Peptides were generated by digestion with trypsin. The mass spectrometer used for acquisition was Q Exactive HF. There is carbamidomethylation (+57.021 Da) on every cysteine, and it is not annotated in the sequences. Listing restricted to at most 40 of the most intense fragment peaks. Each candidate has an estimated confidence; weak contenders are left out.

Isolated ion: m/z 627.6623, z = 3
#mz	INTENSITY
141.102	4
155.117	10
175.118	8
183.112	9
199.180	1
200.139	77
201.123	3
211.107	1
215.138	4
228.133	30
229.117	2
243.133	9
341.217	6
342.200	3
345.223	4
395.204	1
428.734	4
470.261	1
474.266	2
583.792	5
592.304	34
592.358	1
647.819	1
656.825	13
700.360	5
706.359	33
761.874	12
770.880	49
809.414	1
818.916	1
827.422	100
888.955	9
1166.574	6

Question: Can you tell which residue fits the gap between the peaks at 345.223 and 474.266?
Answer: Peak-to-peak difference 129.043; matches glutamate (E), residue mass 129.043.

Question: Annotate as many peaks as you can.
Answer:
  175.118 y1
  200.139 a2
  201.123 int EV-CO
  211.107 b2-NH3
  215.138 int IE-CO
  228.133 b2
  229.117 int EV
  243.133 int IE
  341.217 b3
  342.200 int IEV
  345.223 y3
  428.734 y7^2+
  470.261 b4
  474.266 y4
  583.792 y10-NH3^2+
  592.304 y10^2+
  647.819 y11-H2O^2+
  656.825 y11^2+
  700.360 y6
  706.359 y12^2+
  761.874 y13-H2O^2+
  770.880 y13^2+
  809.414 b14-H2O^2+
  818.916 y14-NH3^2+
  827.422 y14^2+
  1166.574 y10-NH3

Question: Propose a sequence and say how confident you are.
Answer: NIIEVEPTERPEEVAR
Confidence: very high, 99%
Other contenders: nothing close

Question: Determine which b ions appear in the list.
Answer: b2, b3 and b4.